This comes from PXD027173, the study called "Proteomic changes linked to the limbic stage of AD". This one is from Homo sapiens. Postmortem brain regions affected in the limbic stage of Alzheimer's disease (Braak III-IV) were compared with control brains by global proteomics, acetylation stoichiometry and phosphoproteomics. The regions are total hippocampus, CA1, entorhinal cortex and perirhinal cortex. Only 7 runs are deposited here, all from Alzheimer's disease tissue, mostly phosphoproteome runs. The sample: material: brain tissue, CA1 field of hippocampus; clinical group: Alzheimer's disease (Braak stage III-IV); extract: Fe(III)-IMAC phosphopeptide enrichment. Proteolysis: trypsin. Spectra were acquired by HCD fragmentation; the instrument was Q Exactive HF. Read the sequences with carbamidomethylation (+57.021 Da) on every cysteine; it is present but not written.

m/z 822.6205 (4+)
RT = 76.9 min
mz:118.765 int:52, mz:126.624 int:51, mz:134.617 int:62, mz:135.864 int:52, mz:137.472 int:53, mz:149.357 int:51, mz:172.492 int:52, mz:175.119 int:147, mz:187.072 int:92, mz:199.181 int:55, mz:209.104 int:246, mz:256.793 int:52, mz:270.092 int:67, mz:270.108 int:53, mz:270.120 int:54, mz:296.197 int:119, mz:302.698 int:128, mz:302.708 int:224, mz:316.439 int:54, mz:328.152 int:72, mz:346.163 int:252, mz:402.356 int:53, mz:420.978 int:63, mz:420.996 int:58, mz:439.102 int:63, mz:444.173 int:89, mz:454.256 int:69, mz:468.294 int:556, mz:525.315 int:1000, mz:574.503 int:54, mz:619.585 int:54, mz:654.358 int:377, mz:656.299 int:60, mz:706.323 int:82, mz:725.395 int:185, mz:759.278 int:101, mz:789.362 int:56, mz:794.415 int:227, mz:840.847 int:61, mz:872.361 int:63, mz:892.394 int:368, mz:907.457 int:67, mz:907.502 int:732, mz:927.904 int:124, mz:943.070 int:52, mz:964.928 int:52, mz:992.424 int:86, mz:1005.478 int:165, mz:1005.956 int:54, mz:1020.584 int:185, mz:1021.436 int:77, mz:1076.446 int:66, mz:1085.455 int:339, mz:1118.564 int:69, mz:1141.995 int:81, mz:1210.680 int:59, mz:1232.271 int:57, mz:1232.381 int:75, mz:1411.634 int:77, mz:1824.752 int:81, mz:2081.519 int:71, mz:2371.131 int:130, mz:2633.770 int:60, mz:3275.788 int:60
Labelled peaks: {"y1": 175.119, "y4": 468.294, "y5": 525.315, "y6": 654.358, "y7": 725.395, "y8": 892.394, "y9": 1005.478, "y10": 1118.564, "b2": 209.104, "b3": 346.163, "b13": 1411.634, "b13²⁺": 706.323, "b18²⁺": 927.904, "b19²⁺": 992.424, "b21²⁺": 1085.455, "b22²⁺": 1141.995, "y8-H3PO4": 794.415, "y9-H3PO4": 907.502, "y9-H3PO4²⁺": 454.256, "y10-H3PO4": 1020.584, "b3-H2O": 328.152, "b15-H2O²⁺": 789.362, "b21-H2O²⁺": 1076.446, "int EG": 187.072, "int PSSGD": 444.173}
Candidate peptides:
1) AHHPTSQHGDLETPSSGDEGEILS(ph)AEGPPVR (high, 90%)
Calculated mass: 3286.4528 Da; Precursor mass error: +0.0 ppm; Share of listed intensity explained: 68%; Protein match: Neurocan core protein (NCAN, O14594); Location: 358-388; Neutral mass: 3286.453 Da